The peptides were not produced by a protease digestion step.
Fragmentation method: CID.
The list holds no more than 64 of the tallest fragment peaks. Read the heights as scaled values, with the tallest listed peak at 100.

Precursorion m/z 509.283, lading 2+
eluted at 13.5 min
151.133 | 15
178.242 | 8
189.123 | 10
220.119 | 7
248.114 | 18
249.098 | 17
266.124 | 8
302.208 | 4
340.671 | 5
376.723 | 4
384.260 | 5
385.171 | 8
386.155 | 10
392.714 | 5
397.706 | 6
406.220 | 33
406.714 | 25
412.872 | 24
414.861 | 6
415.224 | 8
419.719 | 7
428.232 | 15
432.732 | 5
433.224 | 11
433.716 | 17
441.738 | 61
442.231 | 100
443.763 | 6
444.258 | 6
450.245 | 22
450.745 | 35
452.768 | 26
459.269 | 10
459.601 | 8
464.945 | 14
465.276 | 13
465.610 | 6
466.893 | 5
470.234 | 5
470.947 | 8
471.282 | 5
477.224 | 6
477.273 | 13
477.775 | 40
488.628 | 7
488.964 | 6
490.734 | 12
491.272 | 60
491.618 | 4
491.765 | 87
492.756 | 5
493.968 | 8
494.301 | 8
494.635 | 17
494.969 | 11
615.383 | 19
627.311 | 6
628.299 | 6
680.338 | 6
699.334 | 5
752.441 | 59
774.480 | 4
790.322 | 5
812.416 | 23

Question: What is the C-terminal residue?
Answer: V, valine.

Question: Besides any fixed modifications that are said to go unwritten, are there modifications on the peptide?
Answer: The answer is no.

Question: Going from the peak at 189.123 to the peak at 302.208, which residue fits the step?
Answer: The gap amounts to 113.085; the matching residue is leucine or isoleucine (L/I) at residue mass 113.084.

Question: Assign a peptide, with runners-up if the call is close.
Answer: QHHNKALAV - 0.99

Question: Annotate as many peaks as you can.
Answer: 189.123 y2; 248.114 b2-H2O; 249.098 b2-NH3; 266.124 b2; 302.208 y3; 376.723 y7(2+); 384.260 KALA internal; 385.171 b3-H2O; 386.155 b3-NH3; 406.220 b7-H2O(2+); 406.714 b7-NH3(2+); 415.224 b7(2+); 441.738 b8-H2O(2+); 442.231 b8-NH3(2+); 450.745 b8(2+); 615.383 y6; 627.311 b5-H2O; 628.299 b5-NH3; 699.334 b6-NH3; 752.441 y7; 812.416 b7-NH3

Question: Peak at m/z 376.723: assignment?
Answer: The m/z 376.723 peak is y7(2+), meaning the last 7 residues (HNKALAV), charge 2+.

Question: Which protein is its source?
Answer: Cytoskeleton-associated protein 5 (CKAP5, Q14008), residues 1218 to 1226.